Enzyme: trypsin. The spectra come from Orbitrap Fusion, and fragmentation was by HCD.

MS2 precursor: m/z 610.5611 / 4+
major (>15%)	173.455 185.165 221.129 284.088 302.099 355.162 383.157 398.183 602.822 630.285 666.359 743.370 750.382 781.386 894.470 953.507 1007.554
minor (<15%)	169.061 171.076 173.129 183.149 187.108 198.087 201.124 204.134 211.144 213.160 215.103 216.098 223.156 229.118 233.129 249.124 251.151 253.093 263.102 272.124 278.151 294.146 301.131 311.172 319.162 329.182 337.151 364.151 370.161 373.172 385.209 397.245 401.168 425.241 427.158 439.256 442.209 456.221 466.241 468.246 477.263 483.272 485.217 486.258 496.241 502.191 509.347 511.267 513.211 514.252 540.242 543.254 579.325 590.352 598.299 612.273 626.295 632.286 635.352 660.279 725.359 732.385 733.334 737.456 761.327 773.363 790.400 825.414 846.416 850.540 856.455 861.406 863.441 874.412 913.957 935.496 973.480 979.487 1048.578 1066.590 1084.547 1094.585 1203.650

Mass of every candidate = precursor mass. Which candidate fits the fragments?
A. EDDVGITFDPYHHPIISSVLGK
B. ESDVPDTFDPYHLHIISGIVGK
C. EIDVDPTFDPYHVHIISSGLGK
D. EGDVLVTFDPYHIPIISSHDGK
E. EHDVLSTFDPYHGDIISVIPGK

The answer is D. Matched ions (b and y): 4 for A, 1 for B, 1 for C, 16 for D and 1 for E.

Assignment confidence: 99%
Matched peaks: 169.061 = b2-H2O; 187.108 = y2-NH3; 204.134 = y2; 272.124 = internal-GDV; 284.088 = b3-H2O; 302.099 = b3; 319.162 = y3; 364.151 = internal-TFD; 373.172 = a4; 383.157 = b4-H2O; 385.209 = internal-GDVL; 398.183 = internal-PYH; 401.168 = b4; 427.158 = internal-SSHD; 456.221 = y4; 486.258 = a5; 496.241 = b5-H2O; 511.267 = internal-PYHI; 513.211 = internal-DPYH; 514.252 = b5; 543.254 = y5; 612.273 = y6-H2O; 630.285 = y6; 635.352 = internal-PIISSH; 725.359 = y7-H2O; 732.385 = y13^2+; 743.370 = y7; 781.386 = y14-NH3^2+; 856.455 = y8; 863.441 = y15^2+; 913.957 = y16^2+; 935.496 = y9-H2O; 953.507 = y9; 1048.578 = y10-H2O; 1066.590 = y10; 1203.650 = y11